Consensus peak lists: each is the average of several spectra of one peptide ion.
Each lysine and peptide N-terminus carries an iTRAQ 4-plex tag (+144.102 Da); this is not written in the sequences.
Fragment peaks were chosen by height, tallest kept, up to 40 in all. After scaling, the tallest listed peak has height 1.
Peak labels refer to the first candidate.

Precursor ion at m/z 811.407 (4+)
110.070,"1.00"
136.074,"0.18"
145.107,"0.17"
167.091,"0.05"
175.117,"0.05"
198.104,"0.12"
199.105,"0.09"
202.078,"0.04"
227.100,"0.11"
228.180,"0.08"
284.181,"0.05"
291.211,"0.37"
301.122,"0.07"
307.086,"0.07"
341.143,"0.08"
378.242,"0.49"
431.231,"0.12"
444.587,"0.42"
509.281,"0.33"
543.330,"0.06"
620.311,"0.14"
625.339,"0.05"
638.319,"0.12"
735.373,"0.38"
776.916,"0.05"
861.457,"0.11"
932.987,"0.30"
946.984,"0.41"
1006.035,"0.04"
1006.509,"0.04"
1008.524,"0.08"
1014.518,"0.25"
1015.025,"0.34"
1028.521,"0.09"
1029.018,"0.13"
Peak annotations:
291.21 → y1 +K
378.24 → y2 +S
509.28 → y3 +M
638.32 → y4 +E
735.37 → y5 +P
543.33 → b3 +RLE
861.46 → b6 +NFG
431.23 → b6++
1008.52 → b7 +F
625.34 → b9++ +IQ
776.92 → b11++ +FR
946.98 → b15++
1028.52 → b16++ +Y
620.31 → y4-H2O
199.11 → internal PE-CO
202.08 → internal SN
227.10 → internal PE
301.12 → internal YH
341.14 → internal NPE
110.07 → Imm-H
136.07 → Imm-Y
145.11 → intact tag
1029.02 → b16++ isotope
Leading candidate: RLENFGFIQFRPGGEYHSNNPEMSK
Conf.: very high, 99%
Modifications: only the fixed ones; Elemental formula: C139[13C]6H216N40[15N]2O41S; Calculated mass: 3241.5971 Da; Share of listed intensity explained: 72%; Bond coverage: 12 of 24; Source protein: Ferredoxin-dependent glutamate synthase 1, chloroplastic/mitochondrial (GLU1, Q9ZNZ7); Location: 890-914

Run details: Source species: Arabidopsis thaliana. For these spectra the fragmentation method was HCD.